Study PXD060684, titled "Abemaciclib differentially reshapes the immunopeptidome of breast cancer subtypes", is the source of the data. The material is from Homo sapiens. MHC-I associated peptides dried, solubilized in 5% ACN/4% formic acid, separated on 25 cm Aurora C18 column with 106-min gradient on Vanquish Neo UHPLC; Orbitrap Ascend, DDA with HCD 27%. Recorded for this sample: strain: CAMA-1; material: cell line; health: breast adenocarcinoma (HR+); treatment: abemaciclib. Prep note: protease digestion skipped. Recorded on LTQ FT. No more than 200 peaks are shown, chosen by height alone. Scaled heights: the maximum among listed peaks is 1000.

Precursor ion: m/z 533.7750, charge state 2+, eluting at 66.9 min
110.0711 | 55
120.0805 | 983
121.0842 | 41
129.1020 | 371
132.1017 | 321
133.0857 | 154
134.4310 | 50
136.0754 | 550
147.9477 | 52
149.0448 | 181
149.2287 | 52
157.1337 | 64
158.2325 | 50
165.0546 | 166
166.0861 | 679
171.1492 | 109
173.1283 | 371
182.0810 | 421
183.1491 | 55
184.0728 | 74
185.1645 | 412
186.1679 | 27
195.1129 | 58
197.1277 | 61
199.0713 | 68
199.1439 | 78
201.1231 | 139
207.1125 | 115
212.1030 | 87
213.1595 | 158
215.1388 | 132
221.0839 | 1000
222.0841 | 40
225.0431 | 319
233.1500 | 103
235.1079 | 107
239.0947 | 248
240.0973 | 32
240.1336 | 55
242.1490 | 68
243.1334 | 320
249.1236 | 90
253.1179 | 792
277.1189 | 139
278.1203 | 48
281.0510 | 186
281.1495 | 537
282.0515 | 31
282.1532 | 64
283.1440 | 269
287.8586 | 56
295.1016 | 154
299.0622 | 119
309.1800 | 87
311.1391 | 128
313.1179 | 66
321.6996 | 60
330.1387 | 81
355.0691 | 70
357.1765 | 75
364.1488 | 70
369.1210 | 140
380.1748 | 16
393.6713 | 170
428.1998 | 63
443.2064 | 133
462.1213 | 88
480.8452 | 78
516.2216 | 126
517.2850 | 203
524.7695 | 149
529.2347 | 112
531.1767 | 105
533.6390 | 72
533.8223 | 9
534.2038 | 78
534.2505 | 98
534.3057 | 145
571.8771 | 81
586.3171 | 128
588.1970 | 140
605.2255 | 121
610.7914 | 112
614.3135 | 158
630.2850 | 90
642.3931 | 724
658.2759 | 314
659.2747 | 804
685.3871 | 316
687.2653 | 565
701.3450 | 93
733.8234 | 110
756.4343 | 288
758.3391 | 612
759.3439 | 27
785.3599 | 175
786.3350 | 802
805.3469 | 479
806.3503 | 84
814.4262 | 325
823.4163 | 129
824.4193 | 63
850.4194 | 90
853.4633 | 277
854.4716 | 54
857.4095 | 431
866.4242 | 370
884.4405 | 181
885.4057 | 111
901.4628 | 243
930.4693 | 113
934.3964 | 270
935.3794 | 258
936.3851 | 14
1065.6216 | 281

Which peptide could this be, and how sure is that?
SLKQEVESF (confidence 0.99)

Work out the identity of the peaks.
120.08 → imm F
121.08 → imm F isotope
166.09 → y1
173.13 → a2
201.12 → b2
235.11 → y2-H2O
253.12 → y2
357.18 → int QEV
364.15 → y3-H2O
524.77 → precursor-H2O^2+
586.32 → b5
685.39 → b6
814.43 → b7
866.42 → y7
884.44 → b8-NH3
901.46 → b8

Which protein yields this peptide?
Zinc finger BED domain-containing protein 5 (ZBED5, Q49AG3), residues 44 to 52.

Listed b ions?
b2, b5, b6, b7 and b8.

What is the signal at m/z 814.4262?
m/z 814.4262 is labelled b7, which refers to the first 7 residues (SLKQEVE), charge 1+.

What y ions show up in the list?
y1, y2 and y7.